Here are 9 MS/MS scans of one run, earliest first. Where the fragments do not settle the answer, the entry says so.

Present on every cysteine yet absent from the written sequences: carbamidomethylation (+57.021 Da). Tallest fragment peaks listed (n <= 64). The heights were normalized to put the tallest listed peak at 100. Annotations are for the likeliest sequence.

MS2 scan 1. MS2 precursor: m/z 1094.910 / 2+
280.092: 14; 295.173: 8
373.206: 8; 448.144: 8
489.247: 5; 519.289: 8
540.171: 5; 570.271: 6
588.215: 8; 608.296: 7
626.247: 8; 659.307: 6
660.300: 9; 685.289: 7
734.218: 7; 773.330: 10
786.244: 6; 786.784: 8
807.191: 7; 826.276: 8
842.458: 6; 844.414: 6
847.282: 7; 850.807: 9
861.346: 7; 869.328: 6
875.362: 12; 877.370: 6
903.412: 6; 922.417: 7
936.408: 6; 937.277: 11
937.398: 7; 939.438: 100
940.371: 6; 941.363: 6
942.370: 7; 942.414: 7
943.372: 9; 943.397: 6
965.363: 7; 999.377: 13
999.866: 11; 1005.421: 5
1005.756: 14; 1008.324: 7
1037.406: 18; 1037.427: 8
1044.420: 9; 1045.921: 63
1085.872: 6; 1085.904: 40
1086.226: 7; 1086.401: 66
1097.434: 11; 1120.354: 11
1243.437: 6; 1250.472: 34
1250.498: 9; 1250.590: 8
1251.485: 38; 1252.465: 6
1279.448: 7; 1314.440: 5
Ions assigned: 373.206 [y(3)] | 588.215 [b(5)] | 659.307 [y(6)] | 773.330 [b(7)] | 875.362 [y(8)] | 1045.921 [precursor-H3PO4++] | 1085.904 [precursor-H2O++] | 1086.401 [precursor-NH3++] | 1314.440 [b(12)]
Candidate sequences: {"ENQSEGKGS[Phospho]DSDSEGDNPEK": "more likely than not", "ENQSEGKGSDS[Phospho]DSEGDNPEK": "less likely"}
Localization is not certain.
Species: Homo sapiens

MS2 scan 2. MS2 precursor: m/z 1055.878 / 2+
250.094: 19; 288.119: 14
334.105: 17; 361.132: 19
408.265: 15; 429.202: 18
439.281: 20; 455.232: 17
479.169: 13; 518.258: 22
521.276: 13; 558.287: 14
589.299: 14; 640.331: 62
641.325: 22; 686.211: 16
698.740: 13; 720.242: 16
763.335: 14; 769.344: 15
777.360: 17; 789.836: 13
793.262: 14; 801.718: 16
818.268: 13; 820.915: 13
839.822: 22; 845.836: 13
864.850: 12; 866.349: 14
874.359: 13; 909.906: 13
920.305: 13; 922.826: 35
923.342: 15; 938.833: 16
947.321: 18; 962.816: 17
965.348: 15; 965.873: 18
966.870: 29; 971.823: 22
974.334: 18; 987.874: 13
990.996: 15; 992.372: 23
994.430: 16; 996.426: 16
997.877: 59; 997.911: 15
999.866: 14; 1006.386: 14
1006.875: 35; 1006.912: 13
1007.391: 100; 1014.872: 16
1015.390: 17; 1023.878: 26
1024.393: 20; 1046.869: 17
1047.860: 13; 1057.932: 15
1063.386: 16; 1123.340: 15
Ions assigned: 334.105 [b(3)] | 640.331 [y(5)] | 1006.875 [precursor-H3PO4++] | 1023.878 [precursor-CH4SO++] | 1046.869 [precursor-H2O++]
Candidate sequences: {"M[Oxidation]ADTSS[Phospho]M[Oxidation]DEDFESDYKK": "less likely", "M[Oxidation]ADTS[Phospho]SM[Oxidation]DEDFESDYKK": "less likely", "M[Oxidation]ADT[Phospho]SSM[Oxidation]DEDFESDYKK": "less likely"}
Localization is not certain.

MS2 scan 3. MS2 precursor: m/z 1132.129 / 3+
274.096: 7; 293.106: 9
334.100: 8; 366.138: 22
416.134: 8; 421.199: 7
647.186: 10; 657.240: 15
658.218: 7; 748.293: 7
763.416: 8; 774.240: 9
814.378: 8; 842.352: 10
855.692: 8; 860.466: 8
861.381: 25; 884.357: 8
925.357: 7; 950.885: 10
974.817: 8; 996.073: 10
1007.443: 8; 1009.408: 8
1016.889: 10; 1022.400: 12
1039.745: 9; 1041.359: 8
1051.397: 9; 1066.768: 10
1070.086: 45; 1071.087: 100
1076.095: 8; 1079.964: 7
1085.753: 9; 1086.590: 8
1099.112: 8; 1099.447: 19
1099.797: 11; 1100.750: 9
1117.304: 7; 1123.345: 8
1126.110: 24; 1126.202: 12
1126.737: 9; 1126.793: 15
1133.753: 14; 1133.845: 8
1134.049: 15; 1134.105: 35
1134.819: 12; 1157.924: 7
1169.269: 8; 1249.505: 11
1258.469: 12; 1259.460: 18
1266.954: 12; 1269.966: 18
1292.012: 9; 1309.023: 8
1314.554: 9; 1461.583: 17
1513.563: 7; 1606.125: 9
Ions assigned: 1070.086 [y(30)+++] | 1099.447 [precursor-H3PO4+++] | 1126.110 [precursor-H2O+++] | 1292.012 [y(24)++]
Candidate sequences: {"VSPSPSQESLSSSKSDTDTGVCS[Phospho]GTDEDPDDK": "less likely", "WT[Phospho]CTSSGSSPQYNICEQMIQIREDHMR": "less likely", "VSPSPSQESLSSS[Phospho]KSDTDTGVCSGTDEDPDDK": "less likely", "VSPSPSQESLSSSKSDTDTGVCSGT[Phospho]DEDPDDK": "less likely"}

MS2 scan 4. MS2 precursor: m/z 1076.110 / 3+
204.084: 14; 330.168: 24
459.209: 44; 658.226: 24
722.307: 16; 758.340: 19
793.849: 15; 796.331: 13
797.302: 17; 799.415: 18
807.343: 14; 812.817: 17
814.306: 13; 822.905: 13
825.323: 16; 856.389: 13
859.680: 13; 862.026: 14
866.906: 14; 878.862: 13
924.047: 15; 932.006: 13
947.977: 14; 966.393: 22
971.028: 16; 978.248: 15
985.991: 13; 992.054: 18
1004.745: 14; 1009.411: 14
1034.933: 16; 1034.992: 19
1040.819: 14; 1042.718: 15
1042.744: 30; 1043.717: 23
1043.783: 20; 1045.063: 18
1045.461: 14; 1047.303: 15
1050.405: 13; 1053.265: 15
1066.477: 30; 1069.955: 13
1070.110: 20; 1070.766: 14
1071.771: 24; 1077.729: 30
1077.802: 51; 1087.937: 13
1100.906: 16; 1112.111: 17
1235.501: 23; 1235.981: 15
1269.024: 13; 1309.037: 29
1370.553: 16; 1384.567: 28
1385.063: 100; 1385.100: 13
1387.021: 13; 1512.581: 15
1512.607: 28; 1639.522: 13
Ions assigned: 330.168 [b(3)] | 459.209 [b(4)] | 722.307 [y(12)++] | 812.817 [y(13)++] | 966.393 [b(9)-NH3] | 1009.411 [y(27)+++] | 1070.110 [precursor-H2O+++] | 1235.501 [y(22)++] | 1384.567 [y(25)++]
Candidate sequences: {"TVEEPSNPEASSSTSVT[Phospho]PDVSDNEPDHYR": "about even", "TVEEPSNPEASSSTSVTPDVSDNEPDHY[Phospho]R": "less likely"}
Localization is not certain.

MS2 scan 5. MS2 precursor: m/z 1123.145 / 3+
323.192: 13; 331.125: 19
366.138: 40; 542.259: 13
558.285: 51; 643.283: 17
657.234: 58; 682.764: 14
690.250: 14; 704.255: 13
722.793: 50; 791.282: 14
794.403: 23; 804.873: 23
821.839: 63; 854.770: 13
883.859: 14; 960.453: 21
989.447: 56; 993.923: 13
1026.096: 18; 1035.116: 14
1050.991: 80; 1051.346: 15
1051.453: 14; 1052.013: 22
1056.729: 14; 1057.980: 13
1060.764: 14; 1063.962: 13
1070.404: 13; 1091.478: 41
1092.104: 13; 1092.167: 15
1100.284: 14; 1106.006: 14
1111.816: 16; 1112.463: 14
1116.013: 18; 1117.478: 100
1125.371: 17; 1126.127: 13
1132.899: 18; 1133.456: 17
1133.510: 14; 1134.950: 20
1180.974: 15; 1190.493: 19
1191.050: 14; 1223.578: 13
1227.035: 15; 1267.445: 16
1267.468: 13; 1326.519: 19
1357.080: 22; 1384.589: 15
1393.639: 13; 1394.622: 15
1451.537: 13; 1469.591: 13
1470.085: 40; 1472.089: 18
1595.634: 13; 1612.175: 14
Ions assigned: 331.125 [b(5)-H2O++] | 558.285 [y(5)] | 682.764 [b(11)++] | 989.447 [y(10)] | 1050.991 [y(21)++] | 1106.006 [y(22)-H2O++] | 1117.478 [precursor-NH3+++] | 1133.456 [b(20)++] | 1180.974 [b(21)-H2O++] | 1267.468 [b(10)] | 1326.519 [b(24)++] | 1393.639 [y(27)++] | 1451.537 [b(12)]
Candidate sequences: {"REES[Phospho]PMDVDQPSPSAQDTQSIASDGTPQGEK": "highly likely"}
Calculated monoisotopic mass: 3366.4195 Da
Species: Homo sapiens
Stretches of unproven order: R1-S4, P5-Q10, P13-S20, A22-D24, G25-T26, P27-K31

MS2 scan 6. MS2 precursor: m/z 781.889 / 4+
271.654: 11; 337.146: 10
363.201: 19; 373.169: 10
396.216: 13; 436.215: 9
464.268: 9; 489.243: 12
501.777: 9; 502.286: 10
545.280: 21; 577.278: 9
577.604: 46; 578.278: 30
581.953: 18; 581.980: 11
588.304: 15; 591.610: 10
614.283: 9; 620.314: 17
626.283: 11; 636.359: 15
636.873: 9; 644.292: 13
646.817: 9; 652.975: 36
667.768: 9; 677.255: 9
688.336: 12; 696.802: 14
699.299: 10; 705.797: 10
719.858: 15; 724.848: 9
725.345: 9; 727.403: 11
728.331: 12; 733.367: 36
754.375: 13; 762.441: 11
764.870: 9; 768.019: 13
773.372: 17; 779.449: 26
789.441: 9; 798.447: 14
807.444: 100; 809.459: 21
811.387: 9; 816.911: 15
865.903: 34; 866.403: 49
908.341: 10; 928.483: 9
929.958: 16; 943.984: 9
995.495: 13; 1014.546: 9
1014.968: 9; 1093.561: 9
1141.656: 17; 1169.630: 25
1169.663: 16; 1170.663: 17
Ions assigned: 271.654 [b(6)++] | 363.201 [int PPAP] | 577.604 [y(15)+++] | 636.359 [y(12)-H3PO4++] | 719.858 [y(13)-H3PO4++] | 773.372 [y(21)+++] | 779.449 [a(9)] | 789.441 [b(9)-H2O] | 807.444 [b(9)] | 816.911 [y(15)-H3PO4++] | 865.903 [y(15)++] | 866.403 [y(15)++ iso1] | 928.483 [b(20)-H3PO4++] | 1169.630 [b(13)]
Candidate sequences: {"AATAARPPAPPPAPQPPS[Phospho]PTPS[Phospho]PPRPTLAR": "less likely", "AATAARPPAPPPAPQPPS[Phospho]PT[Phospho]PSPPRPTLAR": "less likely", "AATAARPPAPPPAPQPPSPTPS[Phospho]PPRPT[Phospho]LAR": "less likely"}
Localization is not certain.

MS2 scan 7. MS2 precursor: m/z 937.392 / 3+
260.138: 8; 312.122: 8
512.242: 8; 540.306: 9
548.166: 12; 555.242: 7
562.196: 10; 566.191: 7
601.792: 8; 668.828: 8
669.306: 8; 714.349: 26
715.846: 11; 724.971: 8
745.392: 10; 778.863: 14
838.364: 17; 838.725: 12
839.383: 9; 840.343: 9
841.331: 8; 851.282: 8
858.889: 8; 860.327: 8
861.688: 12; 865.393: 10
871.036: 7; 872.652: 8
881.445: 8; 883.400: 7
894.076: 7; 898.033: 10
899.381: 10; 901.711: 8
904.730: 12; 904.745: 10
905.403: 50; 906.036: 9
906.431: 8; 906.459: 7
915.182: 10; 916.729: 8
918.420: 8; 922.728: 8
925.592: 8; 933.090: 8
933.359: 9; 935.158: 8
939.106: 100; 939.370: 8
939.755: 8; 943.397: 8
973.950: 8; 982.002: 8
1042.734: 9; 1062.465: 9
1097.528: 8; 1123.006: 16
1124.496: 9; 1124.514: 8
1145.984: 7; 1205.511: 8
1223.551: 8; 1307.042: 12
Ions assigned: 566.191 [b(5)] | 601.792 [y(11)++] | 714.349 [y(14)++] | 778.863 [y(15)++] | 1123.006 [y(22)++]
Candidate sequences: {"AES[Phospho]PTPGMAQGM[Oxidation]EPGAGQEGAMFVHAR": "less likely", "AES[Phospho]PTPGM[Oxidation]AQGMEPGAGQEGAMFVHAR": "less likely", "AESPT[Phospho]PGM[Oxidation]AQGMEPGAGQEGAMFVHAR": "less likely"}
Localization is not certain.

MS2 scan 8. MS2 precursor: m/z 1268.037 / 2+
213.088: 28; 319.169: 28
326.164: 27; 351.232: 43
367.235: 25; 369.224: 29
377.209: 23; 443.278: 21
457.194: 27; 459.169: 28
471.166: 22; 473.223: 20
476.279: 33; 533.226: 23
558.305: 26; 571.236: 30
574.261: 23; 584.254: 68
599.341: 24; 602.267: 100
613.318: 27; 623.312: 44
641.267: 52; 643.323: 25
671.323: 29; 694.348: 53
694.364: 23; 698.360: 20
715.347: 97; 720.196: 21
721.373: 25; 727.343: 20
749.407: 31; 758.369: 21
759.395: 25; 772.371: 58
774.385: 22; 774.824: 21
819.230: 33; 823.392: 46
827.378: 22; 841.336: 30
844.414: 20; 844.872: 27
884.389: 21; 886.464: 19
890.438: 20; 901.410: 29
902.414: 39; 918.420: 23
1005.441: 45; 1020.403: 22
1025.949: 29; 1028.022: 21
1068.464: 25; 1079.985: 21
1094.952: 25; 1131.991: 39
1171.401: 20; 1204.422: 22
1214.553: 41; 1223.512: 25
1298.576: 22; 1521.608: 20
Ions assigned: 326.164 [b(3)-H2O] | 377.209 [y(3)] | 473.223 [b(4)] | 476.279 [y(4)] | 584.254 [b(5)-H2O] | 602.267 [b(5)] | 623.312 [y(5)] | 694.348 [y(6)] | 715.347 [b(6)] | 759.395 [y(7)-CH4SO] | 772.371 [b(7)] | 823.392 [y(7)] | 901.410 [b(8)] | 918.420 [y(17)-H3PO4++] | 1214.553 [b(11)] | 1223.512 [y(11)-H3PO4]
Candidate sequences: {"ELTEELGELEASS[Phospho]DEEAM[Oxidation]VTTR": "about even", "ELTEELGELEAS[Phospho]SDEEAM[Oxidation]VTTR": "about even"}
Localization is not certain.
Species: Homo sapiens

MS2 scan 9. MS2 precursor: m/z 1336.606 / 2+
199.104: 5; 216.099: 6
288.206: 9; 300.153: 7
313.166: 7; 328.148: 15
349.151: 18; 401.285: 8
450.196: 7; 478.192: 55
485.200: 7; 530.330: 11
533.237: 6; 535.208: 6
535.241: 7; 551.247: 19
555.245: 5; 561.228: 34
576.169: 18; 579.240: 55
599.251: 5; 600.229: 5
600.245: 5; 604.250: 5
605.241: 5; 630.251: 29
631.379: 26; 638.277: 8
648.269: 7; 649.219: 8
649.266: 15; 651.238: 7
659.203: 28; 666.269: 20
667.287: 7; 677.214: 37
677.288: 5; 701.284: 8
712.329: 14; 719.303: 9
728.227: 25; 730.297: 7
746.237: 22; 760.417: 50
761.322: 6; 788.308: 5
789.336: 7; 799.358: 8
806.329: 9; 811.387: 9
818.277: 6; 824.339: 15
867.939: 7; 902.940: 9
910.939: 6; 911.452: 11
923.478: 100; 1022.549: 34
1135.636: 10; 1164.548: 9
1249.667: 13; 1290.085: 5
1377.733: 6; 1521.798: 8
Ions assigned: 288.206 [y(2)] | 328.148 [int PET] | 401.285 [y(3)] | 485.200 [int PDGSQ] | 530.330 [y(4)] | 576.169 [b(5)-NH3] | 631.379 [y(5)] | 677.214 [b(6)-NH3] | 760.417 [y(6)] | 910.939 [y(16)++] | 923.478 [y(7)] | 1022.549 [y(8)] | 1135.636 [y(9)] | 1249.667 [y(10)] | 1377.733 [y(11)] | 1521.798 [y(13)]
Candidate sequences: {"QAS[Phospho]PETSASPDGSQNLVYETELLR": "highly likely"}
Calculated monoisotopic mass: 2671.2014 Da
Species: Homo sapiens
Stretches of unproven order: Q1-A8, S9-D11, G12-S13, L23-R24

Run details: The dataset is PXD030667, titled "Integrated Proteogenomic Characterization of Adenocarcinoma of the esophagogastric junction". Sample species: Homo sapiens. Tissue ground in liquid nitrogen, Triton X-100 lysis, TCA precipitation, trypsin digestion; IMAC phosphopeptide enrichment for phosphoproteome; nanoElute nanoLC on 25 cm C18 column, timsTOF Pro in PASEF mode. The proteins were cleaved with trypsin.